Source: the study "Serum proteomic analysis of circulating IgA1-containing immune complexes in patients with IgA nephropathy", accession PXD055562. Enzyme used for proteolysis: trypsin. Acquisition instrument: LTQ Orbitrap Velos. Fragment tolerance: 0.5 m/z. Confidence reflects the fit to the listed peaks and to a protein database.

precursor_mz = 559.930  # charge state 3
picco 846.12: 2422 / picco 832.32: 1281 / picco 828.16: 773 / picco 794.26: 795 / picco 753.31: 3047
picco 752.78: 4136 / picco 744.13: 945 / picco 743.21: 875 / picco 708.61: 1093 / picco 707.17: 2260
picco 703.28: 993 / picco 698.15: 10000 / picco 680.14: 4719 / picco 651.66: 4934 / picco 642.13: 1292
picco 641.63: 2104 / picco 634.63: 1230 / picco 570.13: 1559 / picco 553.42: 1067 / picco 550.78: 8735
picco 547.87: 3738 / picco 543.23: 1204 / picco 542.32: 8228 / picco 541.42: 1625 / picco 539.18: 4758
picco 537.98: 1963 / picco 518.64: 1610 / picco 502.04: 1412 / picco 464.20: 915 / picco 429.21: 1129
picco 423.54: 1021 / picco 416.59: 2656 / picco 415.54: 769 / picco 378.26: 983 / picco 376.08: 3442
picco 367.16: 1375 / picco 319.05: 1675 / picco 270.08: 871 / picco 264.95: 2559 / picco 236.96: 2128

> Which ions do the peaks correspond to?
319.05 [y3], 376.08 [y4], 539.18 [y5], 270.08 [y5²⁺], 642.13 [y6], 743.21 [y7], 846.12 [y8], 423.54 [y8²⁺], 707.17 [y14²⁺], 264.95 [b2], 832.32 [b8], 416.59 [b8²⁺], 518.64 [b10²⁺], 570.13 [b11²⁺], 651.66 [b12²⁺], 680.14 [b13²⁺], 708.61 [b14²⁺], 752.78 [b15²⁺], 828.16 [y8-H2O], 415.54 [y8-NH3²⁺], 464.20 [y9-H2O²⁺], 236.96 [a2]

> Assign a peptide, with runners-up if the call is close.
TYLGNALVCTCYGGSR (0.99)

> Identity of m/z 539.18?
The ion y5 accounts for m/z 539.18: the last 5 residues (YGGSR), charge 1+.